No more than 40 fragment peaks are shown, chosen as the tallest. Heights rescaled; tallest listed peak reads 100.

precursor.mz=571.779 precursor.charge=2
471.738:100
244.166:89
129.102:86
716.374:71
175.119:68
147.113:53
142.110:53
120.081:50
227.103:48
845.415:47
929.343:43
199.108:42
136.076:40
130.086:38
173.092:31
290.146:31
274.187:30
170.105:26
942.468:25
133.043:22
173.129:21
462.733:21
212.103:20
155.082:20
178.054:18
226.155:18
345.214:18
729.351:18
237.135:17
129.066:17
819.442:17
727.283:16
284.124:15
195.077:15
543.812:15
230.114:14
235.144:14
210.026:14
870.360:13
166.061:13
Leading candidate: EAPEGWQTPK
Conf.: almost certain
Competing matches: none found
Formula: C51H75N13O17 | Matched intensity: 46% | Protein: Small ribosomal subunit protein mS38 (AURKAIP1, Q9NWT8) | Protein positions: 184-193 | Protein's organism: Homo sapiens | Precursor neutral mass: 1141.543 Da
Fragment matches:
471.738:100 [y8++]
244.166:89 [y2]
129.102:86 [y1-H2O]
716.374:71 [y6]
175.119:68 [unassigned]
147.113:53 [y1]
142.110:53 [unassigned]
120.081:50 [unassigned]
227.103:48 [unassigned]
845.415:47 [y7]
929.343:43 [unassigned]
199.108:42 [unassigned]
136.076:40 [unassigned]
130.086:38 [y1-NH3]
173.092:31 [a2]
290.146:31 [unassigned]
274.187:30 [unassigned]
170.105:26 [unassigned]
942.468:25 [y8]
133.043:22 [unassigned]
173.129:21 [unassigned]
462.733:21 [y8-H2O++]
212.103:20 [unassigned]
155.082:20 [unassigned]
178.054:18 [unassigned]
226.155:18 [y2-H2O]
345.214:18 [y3]
729.351:18 [unassigned]
237.135:17 [unassigned]
129.066:17 [unassigned]
819.442:17 [unassigned]
727.283:16 [unassigned]
284.124:15 [internal PEG]
195.077:15 [unassigned]
543.812:15 [unassigned]
230.114:14 [unassigned]
235.144:14 [unassigned]
210.026:14 [unassigned]
870.360:13 [unassigned]
166.061:13 [unassigned]

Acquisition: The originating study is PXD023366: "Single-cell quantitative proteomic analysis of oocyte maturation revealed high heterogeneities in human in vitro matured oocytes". Sample source (organism): Homo sapiens. The sample: material: oocyte (single cell); time: germinal vesicle stage; treatment: none (immature). Cleavage enzyme: trypsin. Spectra were recorded on Q Exactive HF using HCD fragmentation.